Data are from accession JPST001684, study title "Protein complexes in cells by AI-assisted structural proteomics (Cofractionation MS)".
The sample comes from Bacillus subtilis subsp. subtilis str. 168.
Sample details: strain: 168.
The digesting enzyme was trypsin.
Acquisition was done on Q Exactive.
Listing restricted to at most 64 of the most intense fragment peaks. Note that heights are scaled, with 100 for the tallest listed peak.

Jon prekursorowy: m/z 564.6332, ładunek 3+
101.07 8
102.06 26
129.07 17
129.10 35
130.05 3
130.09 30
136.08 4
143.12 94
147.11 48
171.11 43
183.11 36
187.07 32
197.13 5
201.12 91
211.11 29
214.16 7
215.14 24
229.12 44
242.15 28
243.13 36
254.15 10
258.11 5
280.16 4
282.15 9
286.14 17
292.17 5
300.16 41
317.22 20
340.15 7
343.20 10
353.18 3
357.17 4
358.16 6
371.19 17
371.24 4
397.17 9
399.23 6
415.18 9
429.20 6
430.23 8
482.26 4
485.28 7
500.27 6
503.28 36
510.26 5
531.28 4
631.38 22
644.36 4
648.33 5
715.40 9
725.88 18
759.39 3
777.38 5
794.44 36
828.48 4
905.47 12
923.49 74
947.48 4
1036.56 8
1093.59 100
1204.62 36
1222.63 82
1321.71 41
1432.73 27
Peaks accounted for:
147.11	y1 +K
317.22	y3 +GI
503.28	y5 +GE
631.38	y6 +K
794.44	y7 +Y
923.49	y8 +E
1036.56	y9 +I
1093.59	y10 +G
1222.63	y11 +E
1321.71	y12 +V
725.88	y13++ +E
129.07	b2 +AG
242.15	b3 +I
371.19	b4 +E
129.10	y1-H2O
130.09	y1-NH3
485.28	y5-H2O
905.47	y8-H2O
1204.62	y11-H2O
1432.73	y13-H2O
353.18	b4-H2O
101.07	a2
214.16	a3
343.20	a4
143.12	internal GI-CO
171.11	internal GI
187.07	internal EG
201.12	internal EV-CO
211.11	internal EV-H2O
215.14	internal IE-CO
229.12	internal EV
243.13	internal IE
282.15	internal GIE-H2O
286.14	internal VEG
292.17	internal YK
300.16	internal GIE
340.15	internal EVE-H2O
358.16	internal EVE
399.23	internal GIEV
415.18	internal EVEG
429.20	internal EGIE
102.06	immonium E
136.08	immonium Y
Shortlist:
1. AGIEVEGIEYKGEGIK (0.99)
Theoretical neutral mass: 1690.8778 Da
Matched intensity: 90%
From protein: Phenylalanine--tRNA ligase beta subunit (pheT, P17922)
Location: 29-44
Taxon: Bacillus subtilis
Order not fixed by the main ion series: A1-G2, G12-E13, G14-I15